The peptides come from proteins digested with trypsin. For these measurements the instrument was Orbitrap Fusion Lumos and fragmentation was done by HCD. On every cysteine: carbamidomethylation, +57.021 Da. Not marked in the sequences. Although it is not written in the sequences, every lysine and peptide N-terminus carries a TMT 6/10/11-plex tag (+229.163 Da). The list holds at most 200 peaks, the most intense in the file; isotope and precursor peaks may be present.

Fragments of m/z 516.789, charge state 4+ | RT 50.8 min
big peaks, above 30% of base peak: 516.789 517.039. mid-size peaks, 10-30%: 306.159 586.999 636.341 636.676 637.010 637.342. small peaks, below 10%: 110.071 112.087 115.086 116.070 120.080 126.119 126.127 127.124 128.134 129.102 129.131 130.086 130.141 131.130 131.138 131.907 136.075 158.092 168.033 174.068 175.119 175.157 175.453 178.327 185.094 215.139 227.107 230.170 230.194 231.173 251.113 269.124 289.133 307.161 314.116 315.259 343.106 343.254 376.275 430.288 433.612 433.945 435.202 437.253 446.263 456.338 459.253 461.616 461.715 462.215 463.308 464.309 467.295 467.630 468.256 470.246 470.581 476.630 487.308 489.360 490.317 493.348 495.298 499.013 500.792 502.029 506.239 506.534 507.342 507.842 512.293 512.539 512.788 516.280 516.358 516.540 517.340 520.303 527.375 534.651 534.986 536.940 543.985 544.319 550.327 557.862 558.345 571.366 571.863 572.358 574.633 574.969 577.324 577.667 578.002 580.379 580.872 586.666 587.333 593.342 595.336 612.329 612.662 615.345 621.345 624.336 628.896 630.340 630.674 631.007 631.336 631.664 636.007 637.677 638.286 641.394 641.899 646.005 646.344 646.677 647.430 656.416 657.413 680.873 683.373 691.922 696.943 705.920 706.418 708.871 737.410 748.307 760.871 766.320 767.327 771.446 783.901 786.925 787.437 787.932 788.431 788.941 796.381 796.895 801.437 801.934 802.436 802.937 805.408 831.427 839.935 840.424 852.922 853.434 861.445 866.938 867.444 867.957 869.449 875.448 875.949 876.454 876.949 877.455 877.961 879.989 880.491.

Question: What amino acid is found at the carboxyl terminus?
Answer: Arginine (R)

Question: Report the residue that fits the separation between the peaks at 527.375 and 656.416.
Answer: The interval measures 129.041 and matches glutamate (E), residue mass 129.043.

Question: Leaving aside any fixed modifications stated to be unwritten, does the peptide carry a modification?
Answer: No, none.

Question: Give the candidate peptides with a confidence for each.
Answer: LLAEKEREMAEMR
Match probability: 99%

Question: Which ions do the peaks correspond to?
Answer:
112.087,immonium R-NH3
126.119,reporter
126.127,reporter
127.124,reporter
128.134,reporter
129.131,reporter
130.141,reporter
131.130,reporter
131.138,reporter
158.092,y1-NH3+
175.119,y1+
230.170,tag ion
231.173,tag ion M+1
289.133,y2-NH3+
306.159,y2+
307.161,y2+ M+1
315.259,a1+
343.254,b1+
433.612,b7+++
433.945,b7+++ M+1
435.202,y3+
456.338,b2+
461.715,y7++
462.215,y7++ M+1
470.246,y9+++
470.581,y9+++ M+1
476.630,b8+++
487.308,internal-EK
506.239,y4+
507.342,b5++
507.842,b5++ M+1
516.789,precursor++++
517.039,precursor++++ M+1
520.303,b9+++
527.375,b3+
536.940,y11+++
543.985,b10+++
544.319,b10+++ M+1
558.345,internal-AEK
571.863,b6++
574.633,y12+++
574.969,y12+++ M+1
586.999,b11+++
587.333,b11+++ M+1
630.674,b12+++
631.007,b12+++ M+1
631.336,b12+++ M+2
641.394,b7-NH3++
641.899,b7-NH3++ M+1
656.416,b4+
705.920,b8-NH3++
706.418,b8-NH3++ M+1
748.307,y6-H2O+
760.871,y10-NH3++
766.320,y6+
767.327,y6+ M+1
771.446,b9-NH3++
861.445,y12++
879.989,b11++
880.491,b11++ M+1

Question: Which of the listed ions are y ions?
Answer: y1, y2, y3, y4, y6, y7, y9, y11 and y12.

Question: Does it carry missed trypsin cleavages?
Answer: Cleavage was missed after K5 and R7, for a total of 2.

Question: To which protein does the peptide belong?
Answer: Prelamin-A/C (LMNA, P02545), residues 337 to 349.

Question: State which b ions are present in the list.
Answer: b1, b2, b3, b4, b5, b6, b7, b8, b9, b10, b11 and b12.